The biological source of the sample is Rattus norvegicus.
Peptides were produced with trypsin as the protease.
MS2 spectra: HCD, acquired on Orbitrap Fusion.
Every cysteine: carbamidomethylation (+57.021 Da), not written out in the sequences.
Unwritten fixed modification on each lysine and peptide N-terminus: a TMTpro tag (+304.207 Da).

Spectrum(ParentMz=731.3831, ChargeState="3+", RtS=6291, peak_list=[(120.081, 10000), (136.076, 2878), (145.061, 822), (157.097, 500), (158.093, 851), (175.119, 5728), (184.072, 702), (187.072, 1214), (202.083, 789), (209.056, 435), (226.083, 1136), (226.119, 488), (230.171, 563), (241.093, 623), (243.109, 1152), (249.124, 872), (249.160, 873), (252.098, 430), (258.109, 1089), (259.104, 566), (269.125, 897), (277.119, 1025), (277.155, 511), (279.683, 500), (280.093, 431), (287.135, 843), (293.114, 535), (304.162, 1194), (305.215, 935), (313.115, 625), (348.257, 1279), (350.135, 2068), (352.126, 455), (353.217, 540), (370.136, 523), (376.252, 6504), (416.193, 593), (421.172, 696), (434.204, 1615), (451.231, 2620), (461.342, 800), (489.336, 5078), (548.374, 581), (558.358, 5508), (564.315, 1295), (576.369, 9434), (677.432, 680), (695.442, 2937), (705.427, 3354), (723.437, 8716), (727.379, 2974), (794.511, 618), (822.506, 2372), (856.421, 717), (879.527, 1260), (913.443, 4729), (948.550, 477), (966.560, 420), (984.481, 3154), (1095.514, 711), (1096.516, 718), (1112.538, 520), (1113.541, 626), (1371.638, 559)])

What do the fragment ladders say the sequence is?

Precursor m/z = 731.3831, charge = 3+, neutral mass = 2191.127 Da.

y ladder as read from the C-terminus, with water plus a proton (19.018) as the base:
y1 175.119: +156.101 = R
y2 304.162: +129.043 = E
y3 451.231: +147.069 = F
y4 564.315: +113.084 = L/I
y5 727.379: +163.064 = Y
y6 856.421: +129.042 = E
y7 913.443: +57.022 = G
y8 984.481: +71.038 = A
y9 1112.538: +128.057 = Q
Step from the last y ion to MH+: 1079.60 = a stretch that the mass alone does not identify

We read the b series from the N-terminus, starting from a proton (1.007):
b1 376.252: +375.245 = A with the terminal +304.21
b2 489.336: +113.084 = L/I
b3 576.369: +87.033 = S
b4 723.437: +147.068 = F
b5 822.506: +99.069 = V
b6 879.527: +57.021 = G
b7 966.560: +87.033 = S

b 966.560 plus y 1112.538 differs from the neutral mass plus two protons by 114.04 = N

The sequence assigned to this spectrum is AISFVGSNQAGEYIFER, and its computed mass is 2191.123 Da. Caveat: nothing in these steps tells L from I.

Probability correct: 99%
Peak labels:
175.119 y(1)
304.162 y(2)
451.231 y(3)
226.119 y(3)++
564.315 y(4)
727.379 y(5)
856.421 y(6)
913.443 y(7)
984.481 y(8)
1112.538 y(9)
376.252 b(1)
489.336 b(2)
576.369 b(3)
723.437 b(4)
822.506 b(5)
879.527 b(6)
966.560 b(7)
158.093 y(1)-NH3
287.135 y(2)-NH3
434.204 y(3)-NH3
1095.514 y(9)-NH3
558.358 b(3)-H2O
705.427 b(4)-H2O
948.550 b(7)-H2O
348.257 a(1)
461.342 a(2)
548.374 a(3)
695.442 a(4)
794.511 a(5)
145.061 internal-GS
157.097 internal-VG
184.072 internal-SN-H2O
187.072 internal-GE
202.083 internal-SN
241.093 internal-GSN-H2O
243.109 internal-NQ
249.124 internal-FE-CO
249.160 internal-YI-CO
258.109 internal-AGE
259.104 internal-GSN
277.119 internal-FE
277.155 internal-YI
293.114 internal-EY
350.135 internal-GEY
421.172 internal-AGEY
120.081 imm F
136.076 imm Y
305.215 tag ion
1096.516 y(9)-NH3 isotope
1113.541 y(9) isotope